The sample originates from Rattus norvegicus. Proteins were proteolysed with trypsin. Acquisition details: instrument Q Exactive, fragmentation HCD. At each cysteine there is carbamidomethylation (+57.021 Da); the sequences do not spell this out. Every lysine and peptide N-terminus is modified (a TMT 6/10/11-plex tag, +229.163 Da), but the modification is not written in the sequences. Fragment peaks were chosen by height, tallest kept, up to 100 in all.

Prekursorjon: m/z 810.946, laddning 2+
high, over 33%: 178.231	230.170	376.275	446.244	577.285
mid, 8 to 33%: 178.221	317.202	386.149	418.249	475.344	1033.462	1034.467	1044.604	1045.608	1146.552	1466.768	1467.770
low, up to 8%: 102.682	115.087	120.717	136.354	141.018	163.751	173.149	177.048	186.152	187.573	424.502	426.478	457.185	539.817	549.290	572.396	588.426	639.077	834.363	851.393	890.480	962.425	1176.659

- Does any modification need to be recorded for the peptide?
  No, nothing to report.

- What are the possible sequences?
  SEMPCQALVK, probability 99%

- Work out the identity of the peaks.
  230.170 [tag ion], 317.202 [b1], 376.275 [y1], 386.149 [int. PCQ], 418.249 [a2], 446.244 [b2], 457.185 [int. PCQA], 475.344 [y2], 549.290 [a3], 577.285 [b3], 588.426 [y3], 834.363 [b5], 962.425 [b6], 1033.462 [b7], 1044.604 [y7], 1045.608 [y7 iso1], 1146.552 [b8]

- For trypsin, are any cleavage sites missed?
  It has none.

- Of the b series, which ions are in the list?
  b1, b2, b3, b5, b6, b7 and b8.

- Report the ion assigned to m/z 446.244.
  The ion observed at m/z 446.244 is b2. It represents the first 2 residues (SE), charge 1+.

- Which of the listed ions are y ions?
  y1, y2, y3 and y7.